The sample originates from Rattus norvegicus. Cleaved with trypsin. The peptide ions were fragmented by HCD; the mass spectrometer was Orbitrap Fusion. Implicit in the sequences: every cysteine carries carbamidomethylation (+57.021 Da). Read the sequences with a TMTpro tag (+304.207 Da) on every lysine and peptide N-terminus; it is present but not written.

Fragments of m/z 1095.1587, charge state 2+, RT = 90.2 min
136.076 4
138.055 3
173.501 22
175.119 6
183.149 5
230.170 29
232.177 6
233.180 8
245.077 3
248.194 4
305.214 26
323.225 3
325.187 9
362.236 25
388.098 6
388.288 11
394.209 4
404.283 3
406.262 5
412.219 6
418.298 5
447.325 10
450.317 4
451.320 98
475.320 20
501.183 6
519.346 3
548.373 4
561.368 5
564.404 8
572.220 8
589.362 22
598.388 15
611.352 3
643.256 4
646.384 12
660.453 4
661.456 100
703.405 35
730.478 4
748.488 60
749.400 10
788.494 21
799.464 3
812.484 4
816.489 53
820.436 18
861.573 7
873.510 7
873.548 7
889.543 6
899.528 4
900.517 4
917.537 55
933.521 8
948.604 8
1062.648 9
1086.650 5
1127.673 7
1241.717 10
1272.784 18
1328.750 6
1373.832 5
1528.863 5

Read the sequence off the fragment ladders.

The neutral mass is 2188.303 Da for the 2+ precursor at m/z 1095.1587.

With water plus a proton (19.018) as the starting point, the y ladder from the C-terminus reads:
y1 451.320: +432.302 = K(+304.21)
y2 564.404: +113.084 = L/I
y3 661.456: +97.052 = P
y4 748.488: +87.032 = S
y5 861.573: +113.085 = L/I
y6 948.604: +87.031 = S
y7 1062.648: +114.044 = N
y9 1272.784: +210.136 = a gap consistent with L/I + P
y10 1373.832: +101.048 = T
From the final y ion to the whole peptide (MH+): 815.48 = residues left unassigned

From a start of one proton (1.007), the b ions read from the N-terminal end:
b1 362.236: +361.229 = G with the terminal +304.21
b2 475.320: +113.084 = L/I
b3 589.362: +114.042 = N
b4 646.384: +57.022 = G
b5 703.405: +57.021 = G
b6 816.489: +113.084 = L/I
b7 917.537: +101.048 = T
b9 1127.673: +210.136 = a gap consistent with L/I + P
b10 1241.717: +114.044 = N
b11 1328.750: +87.033 = S
b13 1528.863: +200.113 = a gap consistent with L/I + S, or T + V
Last b -> MH+ - H2O (whole peptide): 642.44 = residues left unassigned

Together the steps give GLNGGLT[gap 210.136]NSLSPLK, with each open stretch written as its mass. L = Leu or Ile.

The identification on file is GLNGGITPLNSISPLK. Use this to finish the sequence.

210.136: PL, 210.137 by calculation
Whole peptide: calculated 2188.308 Da, measured 2188.303.

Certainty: firm
Fragment annotation:
305.214 whole tag
325.187 internal PLN
362.236 b1
412.219 internal PLNS
447.325 a2
451.320 y1
475.320 b2
561.368 a3
564.404 y2
589.362 b3
646.384 b4
661.456 y3
703.405 b5
730.478 y4-H2O
748.488 y4
788.494 a6
799.464 b6-NH3
816.489 b6
861.573 y5
889.543 a7
899.528 b7-H2O
900.517 b7-NH3
917.537 b7
948.604 y6
1062.648 y7
1086.650 parent-NH3 2+
1127.673 b9
1241.717 b10
1272.784 y9
1328.750 b11
1373.832 y10
1528.863 b13